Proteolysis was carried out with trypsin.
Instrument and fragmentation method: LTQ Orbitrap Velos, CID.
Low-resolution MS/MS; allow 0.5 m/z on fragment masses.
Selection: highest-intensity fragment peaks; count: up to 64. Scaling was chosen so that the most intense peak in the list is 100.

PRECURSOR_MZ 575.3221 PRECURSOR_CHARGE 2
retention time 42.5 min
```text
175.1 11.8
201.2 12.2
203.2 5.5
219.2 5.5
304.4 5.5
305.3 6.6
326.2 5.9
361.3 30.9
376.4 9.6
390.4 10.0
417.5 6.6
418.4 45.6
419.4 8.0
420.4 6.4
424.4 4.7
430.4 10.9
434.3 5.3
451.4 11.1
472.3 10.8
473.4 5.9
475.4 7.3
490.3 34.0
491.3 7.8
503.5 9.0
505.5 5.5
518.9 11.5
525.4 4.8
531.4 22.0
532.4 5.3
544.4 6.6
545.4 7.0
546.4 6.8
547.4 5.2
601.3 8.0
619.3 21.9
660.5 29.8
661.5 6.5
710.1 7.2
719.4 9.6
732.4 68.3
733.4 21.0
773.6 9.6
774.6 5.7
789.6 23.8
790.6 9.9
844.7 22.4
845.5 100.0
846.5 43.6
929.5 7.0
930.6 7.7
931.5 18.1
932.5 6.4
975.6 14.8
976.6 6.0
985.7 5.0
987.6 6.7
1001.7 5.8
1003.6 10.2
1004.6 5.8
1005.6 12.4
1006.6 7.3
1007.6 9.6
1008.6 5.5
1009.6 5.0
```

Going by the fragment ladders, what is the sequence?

Converting the precursor at m/z 575.3221 (2+) to neutral mass gives 1148.630 Da.

Series: y; read from: C-terminus; start: water plus a proton (19.018):
y1 175.1: +156.1 = R
y ion 361.3: +186.2 = possibly W, or A + D, or E + G, or S + V (order not shown)
y ion 490.3: +129.0 = E
y ion 619.3: +129.0 = E
y ion 732.4: +113.1 = L/I
From the final y ion to the whole peptide (MH+): 417.2 = L/I with the terminal +304.21

Start at 1.007 (a proton) and follow the b series from the N-terminus:
b1 418.4: +417.4 = L/I with the terminal +304.21
b2 531.4: +113.0 = L/I
b3 660.5: +129.1 = E
b4 789.6: +129.1 = E
b ion 975.6: +186.0 = possibly W, or A + D, or E + G, or S + V (order not shown)
Interval from the last b ion to the full peptide (MH+ less H2O): 156.0 = R

These steps get as far as (itraq8)-LLEE[gap 186.0]R, leaving the gaps open. Read L as L or I.

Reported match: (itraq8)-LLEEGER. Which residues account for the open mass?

GE accounts for the 186.0 gap (calc. 186.064).
Peptide mass: 1148.634 Da (calculated).

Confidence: 0.99
Peak identities: 175.1: y1, 361.3: y3, 490.3: y4, 619.3: y5, 732.4: y6, 418.4: b1, 531.4: b2, 660.5: b3, 789.6: b4, 975.6: b6, 472.3: y4-H2O, 601.3: y5-H2O, 390.4: a1, 503.5: a2, 419.4: b1 M+1, 491.3: y4 M+1, 532.4: b2 M+1, 661.5: b3 M+1, 733.4: y6 M+1, 790.6: b4 M+1, 976.6: b6 M+1